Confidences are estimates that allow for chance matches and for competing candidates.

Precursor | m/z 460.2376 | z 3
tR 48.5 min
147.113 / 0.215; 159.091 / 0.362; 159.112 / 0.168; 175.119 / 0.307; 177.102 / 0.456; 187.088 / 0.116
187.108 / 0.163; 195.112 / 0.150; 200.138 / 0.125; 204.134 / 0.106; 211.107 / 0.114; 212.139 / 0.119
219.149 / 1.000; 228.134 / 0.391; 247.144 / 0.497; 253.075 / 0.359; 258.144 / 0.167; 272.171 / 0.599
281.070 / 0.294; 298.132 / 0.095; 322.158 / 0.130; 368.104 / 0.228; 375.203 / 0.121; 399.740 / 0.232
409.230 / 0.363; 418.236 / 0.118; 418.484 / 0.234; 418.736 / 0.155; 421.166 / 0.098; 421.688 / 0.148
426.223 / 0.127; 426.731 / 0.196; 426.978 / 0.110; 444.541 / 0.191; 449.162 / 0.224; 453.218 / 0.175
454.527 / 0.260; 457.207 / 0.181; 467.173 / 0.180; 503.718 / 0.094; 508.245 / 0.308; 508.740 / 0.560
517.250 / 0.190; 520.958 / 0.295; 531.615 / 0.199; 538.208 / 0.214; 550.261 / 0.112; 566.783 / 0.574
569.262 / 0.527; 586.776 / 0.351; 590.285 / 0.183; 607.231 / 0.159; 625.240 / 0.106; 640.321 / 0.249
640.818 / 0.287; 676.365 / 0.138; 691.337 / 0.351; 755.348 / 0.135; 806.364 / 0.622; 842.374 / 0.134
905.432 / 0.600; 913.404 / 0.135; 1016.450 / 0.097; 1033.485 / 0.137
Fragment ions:
- 147.113: y1 +K
- 204.134: y2 +G
- 590.285: y5 +DRD
- 691.337: y6 +T
- 806.364: y7 +D
- 905.432: y8 +V
- 453.218: y8^2
- 1033.485: y9 +Q
- 517.250: y9^2
- 566.783: y10^2 +V
- 640.321: y11^2 +F
- 247.144: b2 +VF
- 187.108: y2-17
- 508.245: y9-18^2
- 508.740: y9-17^2
- 219.149: a2
- 375.203: FVQ internal
- 640.818: y11^2 isotope
Top hit: VFVQVDTDRDGK (99%)
Modified residues: none
Precursor mass error: +1.5 ppm
Share of listed intensity explained: 40%
Cleavages seen: 9 of 11

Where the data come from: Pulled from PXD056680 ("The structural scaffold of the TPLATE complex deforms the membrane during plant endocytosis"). The specimen is from Arabidopsis thaliana. The study determines the structure and flexibility of the plant TPLATE endocytic complex by integrative structural approaches including crosslinking mass spectrometry. Enzyme: trypsin.